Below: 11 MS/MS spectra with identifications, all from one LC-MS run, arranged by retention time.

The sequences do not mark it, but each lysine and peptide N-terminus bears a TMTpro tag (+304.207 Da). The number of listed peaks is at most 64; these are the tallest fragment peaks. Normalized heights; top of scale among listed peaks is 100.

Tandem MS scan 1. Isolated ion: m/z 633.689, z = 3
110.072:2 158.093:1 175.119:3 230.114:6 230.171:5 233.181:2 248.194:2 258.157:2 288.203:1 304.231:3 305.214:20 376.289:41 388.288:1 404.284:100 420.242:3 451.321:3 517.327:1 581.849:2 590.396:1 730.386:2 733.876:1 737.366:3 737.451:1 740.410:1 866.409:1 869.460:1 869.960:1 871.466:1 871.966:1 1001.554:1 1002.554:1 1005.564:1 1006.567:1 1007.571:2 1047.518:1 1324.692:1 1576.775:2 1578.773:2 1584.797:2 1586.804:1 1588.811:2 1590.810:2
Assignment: DTTDEGQQLRK (strong, 90%)
Explained peaks: 451.321 = y(1); 517.327 = y(6)^2+; 581.849 = y(7)^2+; 740.410 = y(10)^2+; 420.242 = b(1); 737.366 = b(4); 866.409 = b(5); 590.396 = y(2)-NH3; 305.214 = cleaved tag

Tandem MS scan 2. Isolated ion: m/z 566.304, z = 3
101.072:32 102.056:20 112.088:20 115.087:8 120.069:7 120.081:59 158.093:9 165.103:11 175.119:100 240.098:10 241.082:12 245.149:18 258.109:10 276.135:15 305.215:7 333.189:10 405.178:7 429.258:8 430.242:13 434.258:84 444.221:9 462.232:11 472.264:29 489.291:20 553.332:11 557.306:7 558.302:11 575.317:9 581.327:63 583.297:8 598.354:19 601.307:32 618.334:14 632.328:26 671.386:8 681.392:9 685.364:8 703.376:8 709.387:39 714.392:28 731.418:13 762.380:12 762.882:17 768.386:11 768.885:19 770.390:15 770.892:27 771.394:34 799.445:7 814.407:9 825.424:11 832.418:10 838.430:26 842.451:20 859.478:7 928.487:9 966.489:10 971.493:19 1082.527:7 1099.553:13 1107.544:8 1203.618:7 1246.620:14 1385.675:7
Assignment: EFQEQLESARR (very strong, 99%)
Explained peaks: 175.119 = y(1); 489.291 = y(4); 245.149 = y(4)^2+; 618.334 = y(5); 731.418 = y(6); 859.478 = y(7); 430.242 = y(7)^2+; 632.328 = y(10)^2+; 434.258 = b(1); 581.327 = b(2); 709.387 = b(3); 838.430 = b(4); 966.489 = b(5); 158.093 = y(1)-NH3; 472.264 = y(4)-NH3; 601.307 = y(5)-NH3; 714.392 = y(6)-NH3; 842.451 = y(7)-NH3; 971.493 = y(8)-NH3; 1099.553 = y(9)-NH3; 1246.620 = y(10)-NH3; 553.332 = a(2); 681.392 = a(3); 240.098 = int(QE-H2O); 258.109 = int(QE); 276.135 = int(FQ); 405.178 = int(FQE); 444.221 = int(ESAR); 101.072 = Imm-Q; 102.056 = Imm-E; 112.088 = Imm-R-NH3; 120.081 = Imm-F; 305.215 = cleaved tag

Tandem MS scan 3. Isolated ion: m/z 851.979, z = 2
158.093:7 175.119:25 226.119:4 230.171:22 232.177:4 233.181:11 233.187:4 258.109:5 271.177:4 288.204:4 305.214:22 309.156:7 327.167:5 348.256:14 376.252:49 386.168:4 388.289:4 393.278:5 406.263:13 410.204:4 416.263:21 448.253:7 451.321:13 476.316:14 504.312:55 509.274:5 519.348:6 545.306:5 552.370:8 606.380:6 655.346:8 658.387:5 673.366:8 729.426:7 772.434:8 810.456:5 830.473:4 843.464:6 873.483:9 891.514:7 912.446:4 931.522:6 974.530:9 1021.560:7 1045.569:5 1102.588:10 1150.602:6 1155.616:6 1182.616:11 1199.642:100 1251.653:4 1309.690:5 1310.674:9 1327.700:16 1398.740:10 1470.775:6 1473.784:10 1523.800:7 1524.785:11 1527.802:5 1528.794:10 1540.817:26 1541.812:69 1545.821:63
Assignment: AQPGATTVQEQLR (very strong, 99%)
Explained peaks: 175.119 = y(1); 288.204 = y(2); 416.263 = y(3); 545.306 = y(4); 673.366 = y(5); 772.434 = y(6); 873.483 = y(7); 974.530 = y(8); 1045.569 = y(9); 1102.588 = y(10); 1199.642 = y(11); 1327.700 = y(12); 376.252 = b(1); 504.312 = b(2); 658.387 = b(4); 729.426 = b(5); 830.473 = b(6); 931.522 = b(7); 158.093 = y(1)-NH3; 271.177 = y(2)-NH3; 1182.616 = y(11)-NH3; 1309.690 = y(12)-H2O; 1310.674 = y(12)-NH3; 348.256 = a(1); 476.316 = a(2); 843.464 = parent-NH3^2+; 226.119 = int(QP); 258.109 = int(QE); 327.167 = int(PGAT); 386.168 = int(QEQ); 305.214 = cleaved tag

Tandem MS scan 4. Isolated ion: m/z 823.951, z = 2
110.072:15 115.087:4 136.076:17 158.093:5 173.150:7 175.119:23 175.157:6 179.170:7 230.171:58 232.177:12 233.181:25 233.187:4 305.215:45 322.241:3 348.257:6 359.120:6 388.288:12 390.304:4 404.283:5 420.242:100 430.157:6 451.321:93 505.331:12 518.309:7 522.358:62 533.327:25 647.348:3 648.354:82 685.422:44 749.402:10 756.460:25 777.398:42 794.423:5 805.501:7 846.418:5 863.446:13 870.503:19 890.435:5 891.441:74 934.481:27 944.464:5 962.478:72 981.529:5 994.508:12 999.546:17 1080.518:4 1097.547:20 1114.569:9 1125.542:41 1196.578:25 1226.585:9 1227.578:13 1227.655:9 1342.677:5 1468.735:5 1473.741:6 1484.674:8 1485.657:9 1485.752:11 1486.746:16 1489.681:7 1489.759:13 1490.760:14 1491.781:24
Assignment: DIDENAYAK (very strong, 99%)
Explained peaks: 451.321 = y(1); 522.358 = y(2); 685.422 = y(3); 756.460 = y(4); 870.503 = y(5); 999.546 = y(6); 1114.569 = y(7); 1227.655 = y(8); 420.242 = b(1); 533.327 = b(2); 648.354 = b(3); 777.398 = b(4); 891.441 = b(5); 962.478 = b(6); 1125.542 = b(7); 1196.578 = b(8); 981.529 = y(6)-H2O; 1097.547 = y(7)-NH3; 944.464 = b(6)-H2O; 505.331 = a(2); 749.402 = a(4); 863.446 = a(5); 934.481 = a(6); 359.120 = int(DEN); 430.157 = int(DENA); 136.076 = Imm-Y; 305.215 = cleaved tag

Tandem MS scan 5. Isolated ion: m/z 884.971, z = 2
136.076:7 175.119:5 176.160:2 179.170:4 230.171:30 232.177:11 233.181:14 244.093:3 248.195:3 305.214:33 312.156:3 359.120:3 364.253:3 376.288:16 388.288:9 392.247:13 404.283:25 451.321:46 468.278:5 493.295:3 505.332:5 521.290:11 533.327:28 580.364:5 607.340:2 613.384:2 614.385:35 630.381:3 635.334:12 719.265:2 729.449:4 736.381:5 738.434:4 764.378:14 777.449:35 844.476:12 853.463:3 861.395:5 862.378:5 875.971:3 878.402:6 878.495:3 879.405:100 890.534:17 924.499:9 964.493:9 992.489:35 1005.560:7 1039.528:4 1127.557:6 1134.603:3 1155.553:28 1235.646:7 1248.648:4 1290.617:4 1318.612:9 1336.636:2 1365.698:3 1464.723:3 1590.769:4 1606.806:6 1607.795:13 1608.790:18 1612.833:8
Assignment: SENEDIYYK (very strong, 99%)
Explained peaks: 451.321 = y(1); 614.385 = y(2); 777.449 = y(3); 890.534 = y(4); 1005.560 = y(5); 1134.603 = y(6); 1248.648 = y(7); 392.247 = b(1); 521.290 = b(2); 635.334 = b(3); 764.378 = b(4); 879.405 = b(5); 992.489 = b(6); 1155.553 = b(7); 1318.612 = b(8); 861.395 = b(5)-H2O; 862.378 = b(5)-NH3; 364.253 = a(1); 493.295 = a(2); 607.340 = a(3); 736.381 = a(4); 964.493 = a(6); 1127.557 = a(7); 1290.617 = a(8); 875.971 = parent-H2O^2+; 244.093 = int(EN); 359.120 = int(NED); 136.076 = Imm-Y; 305.214 = cleaved tag

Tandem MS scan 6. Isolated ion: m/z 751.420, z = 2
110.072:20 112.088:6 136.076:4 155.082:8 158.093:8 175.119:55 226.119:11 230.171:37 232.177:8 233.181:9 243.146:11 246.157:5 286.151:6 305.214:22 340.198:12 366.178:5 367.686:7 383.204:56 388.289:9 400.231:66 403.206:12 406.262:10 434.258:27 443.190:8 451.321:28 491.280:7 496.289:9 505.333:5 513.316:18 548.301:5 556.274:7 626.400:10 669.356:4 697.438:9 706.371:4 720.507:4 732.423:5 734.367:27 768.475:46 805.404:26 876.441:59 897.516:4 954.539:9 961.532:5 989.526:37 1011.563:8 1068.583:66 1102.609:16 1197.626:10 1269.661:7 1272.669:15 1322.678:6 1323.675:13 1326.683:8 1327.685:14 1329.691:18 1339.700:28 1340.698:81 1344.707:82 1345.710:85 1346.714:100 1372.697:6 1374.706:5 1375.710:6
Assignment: EGGGEAALLPGAR (very strong, 99%)
Explained peaks: 175.119 = y(1); 246.157 = y(2); 400.231 = y(4); 513.316 = y(5); 626.400 = y(6); 697.438 = y(7); 768.475 = y(8); 897.516 = y(9); 954.539 = y(10); 1011.563 = y(11); 1068.583 = y(12); 434.258 = b(1); 491.280 = b(2); 548.301 = b(3); 734.367 = b(5); 805.404 = b(6); 876.441 = b(7); 989.526 = b(8); 1102.609 = b(9); 158.093 = y(1)-NH3; 286.151 = y(3)-NH3; 383.204 = y(4)-NH3; 496.289 = y(5)-NH3; 406.262 = a(1); 706.371 = a(5); 961.532 = a(8); 155.082 = int(PG); 226.119 = int(PGA); 112.088 = Imm-R-NH3; 305.214 = cleaved tag

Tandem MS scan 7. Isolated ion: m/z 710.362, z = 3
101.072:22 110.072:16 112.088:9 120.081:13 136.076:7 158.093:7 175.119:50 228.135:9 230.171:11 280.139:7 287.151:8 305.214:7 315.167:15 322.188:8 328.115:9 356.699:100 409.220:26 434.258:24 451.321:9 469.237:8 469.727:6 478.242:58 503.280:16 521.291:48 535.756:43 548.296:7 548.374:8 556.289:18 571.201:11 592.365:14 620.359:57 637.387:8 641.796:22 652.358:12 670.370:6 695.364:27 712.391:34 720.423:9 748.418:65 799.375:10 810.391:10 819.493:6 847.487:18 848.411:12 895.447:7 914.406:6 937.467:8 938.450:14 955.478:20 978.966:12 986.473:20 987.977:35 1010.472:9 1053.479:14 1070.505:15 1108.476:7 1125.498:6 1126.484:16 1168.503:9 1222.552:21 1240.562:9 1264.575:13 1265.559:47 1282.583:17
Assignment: ESVQVPDDQDFRSFR (very strong, 99%)
Explained peaks: 175.119 = y(1); 322.188 = y(2); 409.220 = y(3); 712.391 = y(5); 356.699 = y(5)^2+; 955.478 = y(7); 478.242 = y(7)^2+; 1070.505 = y(8); 535.756 = y(8)^2+; 1282.583 = y(10); 641.796 = y(10)^2+; 848.411 = y(14)^2+; 434.258 = b(1); 521.291 = b(2); 620.359 = b(3); 748.418 = b(4); 847.487 = b(5); 158.093 = y(1)-NH3; 548.296 = y(4)-NH3; 695.364 = y(5)-NH3; 810.391 = y(6)-NH3; 937.467 = y(7)-H2O; 938.450 = y(7)-NH3; 469.237 = y(7)-H2O^2+; 469.727 = y(7)-NH3^2+; 1053.479 = y(8)-NH3; 1168.503 = y(9)-NH3; 1264.575 = y(10)-H2O; 1265.559 = y(10)-NH3; 503.280 = b(2)-H2O; 895.447 = b(13)-H2O^2+; 592.365 = a(3); 720.423 = a(4); 819.493 = a(5); 228.135 = int(VQ); 315.167 = int(SVQ); 328.115 = int(PDD); 571.201 = int(PDDQD); 101.072 = Imm-Q; 112.088 = Imm-R-NH3; 120.081 = Imm-F; 305.214 = cleaved tag

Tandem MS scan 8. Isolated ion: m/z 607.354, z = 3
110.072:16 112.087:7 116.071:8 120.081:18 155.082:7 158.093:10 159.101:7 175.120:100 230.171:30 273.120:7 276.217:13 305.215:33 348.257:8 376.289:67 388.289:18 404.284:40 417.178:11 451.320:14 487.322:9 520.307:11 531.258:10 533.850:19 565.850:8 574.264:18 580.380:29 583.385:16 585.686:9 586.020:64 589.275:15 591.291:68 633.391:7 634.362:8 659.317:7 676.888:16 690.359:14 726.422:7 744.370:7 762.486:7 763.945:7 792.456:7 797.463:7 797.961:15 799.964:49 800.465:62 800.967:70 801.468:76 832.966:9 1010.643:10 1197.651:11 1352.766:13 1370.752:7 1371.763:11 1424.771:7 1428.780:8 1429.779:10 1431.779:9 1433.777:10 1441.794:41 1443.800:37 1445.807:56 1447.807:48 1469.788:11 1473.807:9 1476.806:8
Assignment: VM(ox)FKVPGFDR (strong, 90%)
Explained peaks: 175.120 = y(1); 591.291 = y(5); 690.359 = y(6); 404.284 = b(1); 565.850 = b(4)^2+; 158.093 = y(1)-NH3; 273.120 = y(2)-NH3; 574.264 = y(5)-NH3; 1352.766 = y(9)-CH4SO; 487.322 = b(2)-CH4SO; 376.289 = a(1); 586.020 = parent-CH4SO^3+; 417.178 = int(PGFD); 112.087 = Imm-R-NH3; 120.081 = Imm-F; 305.215 = cleaved tag

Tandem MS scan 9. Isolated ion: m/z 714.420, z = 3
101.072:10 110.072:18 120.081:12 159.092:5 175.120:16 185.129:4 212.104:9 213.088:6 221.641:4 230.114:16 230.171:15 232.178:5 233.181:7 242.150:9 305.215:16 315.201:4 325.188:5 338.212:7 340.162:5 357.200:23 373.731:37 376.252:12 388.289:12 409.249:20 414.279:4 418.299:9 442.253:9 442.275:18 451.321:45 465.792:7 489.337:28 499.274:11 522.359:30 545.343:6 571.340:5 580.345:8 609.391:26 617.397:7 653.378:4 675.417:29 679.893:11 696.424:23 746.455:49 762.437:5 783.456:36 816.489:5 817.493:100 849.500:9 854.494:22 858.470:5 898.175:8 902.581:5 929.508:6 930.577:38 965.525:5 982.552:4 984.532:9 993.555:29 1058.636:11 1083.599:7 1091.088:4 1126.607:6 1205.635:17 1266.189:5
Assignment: AIWAALQTQASSSAK (strong, 90%)
Explained peaks: 451.321 = y(1); 522.359 = y(2); 609.391 = y(3); 696.424 = y(4); 783.456 = y(5); 854.494 = y(6); 982.552 = y(7); 1083.599 = y(8); 376.252 = b(1); 489.337 = b(2); 675.417 = b(3); 746.455 = b(4); 817.493 = b(5); 930.577 = b(6); 1058.636 = b(7); 965.525 = y(7)-NH3; 902.581 = a(6); 185.129 = int(AL); 212.104 = int(QT-H2O); 230.114 = int(QT); 242.150 = int(LQ); 101.072 = Imm-Q; 159.092 = Imm-W; 305.215 = cleaved tag

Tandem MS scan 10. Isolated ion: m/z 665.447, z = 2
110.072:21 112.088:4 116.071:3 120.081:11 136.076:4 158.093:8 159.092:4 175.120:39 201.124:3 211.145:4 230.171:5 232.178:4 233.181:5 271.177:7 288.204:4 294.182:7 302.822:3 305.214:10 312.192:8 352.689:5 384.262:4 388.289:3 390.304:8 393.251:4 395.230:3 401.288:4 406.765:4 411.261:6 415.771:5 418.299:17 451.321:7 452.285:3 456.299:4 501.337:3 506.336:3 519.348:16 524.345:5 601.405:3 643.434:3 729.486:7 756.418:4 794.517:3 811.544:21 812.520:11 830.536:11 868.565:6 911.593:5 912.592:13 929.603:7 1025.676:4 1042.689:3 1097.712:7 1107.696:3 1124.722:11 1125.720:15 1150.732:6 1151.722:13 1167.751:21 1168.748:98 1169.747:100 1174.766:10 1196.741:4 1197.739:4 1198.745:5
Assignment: LTPLTVLLR (very strong, 99%)
Explained peaks: 175.120 = y(1); 288.204 = y(2); 401.288 = y(3); 601.405 = y(5); 811.544 = y(7); 912.592 = y(8); 418.299 = b(1); 519.348 = b(2); 729.486 = b(4); 830.536 = b(5); 929.603 = b(6); 1042.689 = b(7); 158.093 = y(1)-NH3; 271.177 = y(2)-NH3; 384.262 = y(3)-NH3; 794.517 = y(7)-NH3; 501.337 = b(2)-H2O; 812.520 = b(5)-H2O; 911.593 = b(6)-H2O; 390.304 = a(1); 294.182 = int(TPL-H2O); 312.192 = int(TPL); 411.261 = int(PLTV); 524.345 = int(PLTVL); 112.088 = Imm-R-NH3; 305.214 = cleaved tag

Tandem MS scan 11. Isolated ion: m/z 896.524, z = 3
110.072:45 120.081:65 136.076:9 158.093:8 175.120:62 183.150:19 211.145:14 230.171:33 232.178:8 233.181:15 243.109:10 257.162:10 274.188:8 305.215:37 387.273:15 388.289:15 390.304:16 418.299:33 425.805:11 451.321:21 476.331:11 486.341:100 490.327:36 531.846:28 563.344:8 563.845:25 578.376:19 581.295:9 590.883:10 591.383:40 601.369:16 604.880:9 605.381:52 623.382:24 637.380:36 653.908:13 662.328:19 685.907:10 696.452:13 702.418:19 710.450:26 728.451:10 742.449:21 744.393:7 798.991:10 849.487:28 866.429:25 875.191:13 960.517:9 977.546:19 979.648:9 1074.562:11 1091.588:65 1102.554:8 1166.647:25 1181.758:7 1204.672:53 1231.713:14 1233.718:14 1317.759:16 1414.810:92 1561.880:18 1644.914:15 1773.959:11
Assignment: LKEM(ox)FPIINQFTDVLVR (very strong, 99%)
Explained peaks: 175.120 = y(1); 274.188 = y(2); 387.273 = y(3); 486.341 = y(4); 601.369 = y(5); 702.418 = y(6); 849.487 = y(7); 977.546 = y(8); 1091.588 = y(9); 1204.672 = y(10); 1317.759 = y(11); 1414.810 = y(12); 1561.880 = y(13); 418.299 = b(1); 425.805 = b(2)^2+; 979.648 = b(3); 490.327 = b(3)^2+; 563.845 = b(4)^2+; 637.380 = b(5)^2+; 685.907 = b(6)^2+; 742.449 = b(7)^2+; 798.991 = b(8)^2+; 158.093 = y(1)-NH3; 257.162 = y(2)-NH3; 960.517 = y(8)-NH3; 1074.562 = y(9)-NH3; 1644.914 = y(14)-CH4SO; 1773.959 = y(15)-CH4SO; 390.304 = a(1); 875.191 = parent-CH4SO^3+; 183.150 = int(PI-CO); 211.145 = int(PI); 243.109 = int(NQ); 120.081 = Imm-F; 305.215 = cleaved tag

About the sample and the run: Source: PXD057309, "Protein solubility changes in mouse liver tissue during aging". This one is from Mus musculus. Sample conditions: run type: fraction series; material: liver; fraction: 22. Digestion: trypsin. Spectra were recorded on Orbitrap Exploris 480 using HCD fragmentation.